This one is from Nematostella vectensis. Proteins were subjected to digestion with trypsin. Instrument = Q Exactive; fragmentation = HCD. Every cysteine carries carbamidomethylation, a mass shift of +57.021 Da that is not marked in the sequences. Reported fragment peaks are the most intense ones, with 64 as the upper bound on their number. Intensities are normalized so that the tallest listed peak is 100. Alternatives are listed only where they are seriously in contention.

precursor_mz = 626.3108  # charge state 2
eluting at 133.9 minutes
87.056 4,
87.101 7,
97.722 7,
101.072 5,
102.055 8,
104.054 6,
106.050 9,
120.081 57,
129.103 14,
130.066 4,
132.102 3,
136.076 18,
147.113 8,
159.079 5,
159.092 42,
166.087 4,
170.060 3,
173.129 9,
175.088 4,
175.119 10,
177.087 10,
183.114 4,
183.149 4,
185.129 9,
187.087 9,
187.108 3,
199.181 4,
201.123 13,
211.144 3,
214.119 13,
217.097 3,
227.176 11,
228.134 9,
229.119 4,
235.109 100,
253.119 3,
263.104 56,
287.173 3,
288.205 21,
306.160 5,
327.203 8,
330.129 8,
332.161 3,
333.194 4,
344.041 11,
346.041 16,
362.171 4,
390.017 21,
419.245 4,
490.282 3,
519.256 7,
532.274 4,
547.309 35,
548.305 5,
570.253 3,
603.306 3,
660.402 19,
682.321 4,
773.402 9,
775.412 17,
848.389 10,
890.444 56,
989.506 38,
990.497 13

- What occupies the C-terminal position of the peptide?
  R = arginine.

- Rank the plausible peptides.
  DFVDDLGAIMR
Est. probability: 99%
Could also be: none found

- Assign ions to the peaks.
  235.109 -> a2; 120.081 -> immonium F; 263.104 -> b2; 890.444 -> y8; 989.506 -> y9; 547.309 -> y5; 775.412 -> y7; 201.123 -> internal DL-CO; 175.119 -> y1; 185.129 -> internal AI; 330.129 -> internal VDD; 104.054 -> immonium M; 306.160 -> y2; 362.171 -> b3; 419.245 -> y3; 229.119 -> internal DL; 490.282 -> y4

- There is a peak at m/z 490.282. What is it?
  m/z 490.282 = y4; the last 4 residues (AIMR), charge 1+.

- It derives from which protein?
  Uncharacterized protein (NEMVEDRAFT_v1g208016, A7S7J3), residues 671 to 681.

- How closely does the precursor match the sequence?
  The expected m/z is 626.3055, making the error +8.4 ppm.

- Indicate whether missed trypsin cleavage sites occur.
  No missed sites.